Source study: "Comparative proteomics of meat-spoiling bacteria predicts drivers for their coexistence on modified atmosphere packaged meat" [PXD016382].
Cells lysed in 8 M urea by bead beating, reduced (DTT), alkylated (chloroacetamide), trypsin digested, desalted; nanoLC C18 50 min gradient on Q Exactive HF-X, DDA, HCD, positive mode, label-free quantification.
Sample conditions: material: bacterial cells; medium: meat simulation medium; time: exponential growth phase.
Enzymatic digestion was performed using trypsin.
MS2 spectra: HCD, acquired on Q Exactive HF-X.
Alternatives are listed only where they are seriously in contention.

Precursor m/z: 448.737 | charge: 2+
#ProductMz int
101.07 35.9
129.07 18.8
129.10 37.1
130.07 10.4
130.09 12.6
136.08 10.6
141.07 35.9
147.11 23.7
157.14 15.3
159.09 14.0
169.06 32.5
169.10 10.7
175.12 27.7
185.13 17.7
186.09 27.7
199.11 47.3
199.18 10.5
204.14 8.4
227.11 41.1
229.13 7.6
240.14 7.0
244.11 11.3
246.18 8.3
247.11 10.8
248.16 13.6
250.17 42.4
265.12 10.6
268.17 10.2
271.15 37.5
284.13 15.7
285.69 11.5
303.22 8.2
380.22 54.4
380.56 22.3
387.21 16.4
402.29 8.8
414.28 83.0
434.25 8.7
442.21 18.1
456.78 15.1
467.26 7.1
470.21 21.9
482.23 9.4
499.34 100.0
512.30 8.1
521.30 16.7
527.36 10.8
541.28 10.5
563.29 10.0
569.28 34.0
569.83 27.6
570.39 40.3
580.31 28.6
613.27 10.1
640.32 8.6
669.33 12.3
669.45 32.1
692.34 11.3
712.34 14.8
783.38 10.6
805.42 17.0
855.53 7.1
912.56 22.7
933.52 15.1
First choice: IAVMYDGK, probability 90%
Monoisotopic mass: 895.4473 Da; Matched intensity: 13%; Cleavages seen: 6 of 7; Protein match: ABC transporter ATP-binding protein (RAK27_09340, A0AAW9K6I4); Location: 474-481; Taxon: Carnobacterium maltaromaticum
Fragment matches:
y1-H2O	129.10
y1	147.11
b2	185.13
a2	157.14
y6	712.34
y1-NH3	130.09
y7	783.38
immonium Y	136.08
y5	613.27
y4	482.23
y2	204.14
Likely interfering peptide: ANPEKLEEWTK (3+), giving b2 186.09, y2 248.16, y3 434.25, y4 563.29, y5 692.34, y6 805.42, y7 933.52